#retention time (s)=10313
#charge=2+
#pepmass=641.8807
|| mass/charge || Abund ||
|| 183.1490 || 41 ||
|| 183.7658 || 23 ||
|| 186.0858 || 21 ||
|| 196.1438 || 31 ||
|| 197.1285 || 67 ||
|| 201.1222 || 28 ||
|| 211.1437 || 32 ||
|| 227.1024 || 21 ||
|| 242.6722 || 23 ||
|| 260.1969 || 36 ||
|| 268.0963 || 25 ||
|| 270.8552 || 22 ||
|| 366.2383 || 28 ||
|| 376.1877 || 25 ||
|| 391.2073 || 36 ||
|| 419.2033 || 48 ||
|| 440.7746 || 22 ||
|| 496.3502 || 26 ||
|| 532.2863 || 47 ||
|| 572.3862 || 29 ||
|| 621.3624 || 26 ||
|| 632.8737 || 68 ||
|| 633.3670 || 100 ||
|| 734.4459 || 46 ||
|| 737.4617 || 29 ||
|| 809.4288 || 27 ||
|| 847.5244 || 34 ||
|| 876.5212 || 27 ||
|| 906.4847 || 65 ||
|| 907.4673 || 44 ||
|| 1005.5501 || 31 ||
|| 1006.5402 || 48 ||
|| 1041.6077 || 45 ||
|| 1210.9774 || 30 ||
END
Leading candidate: QLGHILFDVLK 99%
Formula: C61H99N15O15 | Theoretical neutral mass: 1281.7445 Da | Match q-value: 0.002 | From protein: DNA polymerase I (polA, Q8KBW5) | Protein's organism: Chlorobaculum tepidum | Order not shown by the fragments: Q1-L2, G3-H4, F7-V9, L10-K11
Fragment matches:
- 260.1969: y2
- 621.3624: y5
- 734.4459: y6
- 847.5244: y7
- 1041.6077: y9
- 419.2033: b4-NH3
- 532.2863: b5-NH3
- 906.4847: b8-H2O
- 907.4673: b8-NH3
- 1005.5501: b9-H2O
- 1006.5402: b9-NH3
- 632.8737: p-H2O²⁺
- 633.3670: p-NH3²⁺
- 376.1877: int. LFD

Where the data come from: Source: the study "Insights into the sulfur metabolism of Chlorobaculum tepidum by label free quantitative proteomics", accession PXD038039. The sample analysed here came from Chlorobaculum tepidum TLS. Experimental condition: material: whole cell lysate; time: 40 hours post incubation. Cleavage enzyme: trypsin. MS2 fragmentation method: HCD.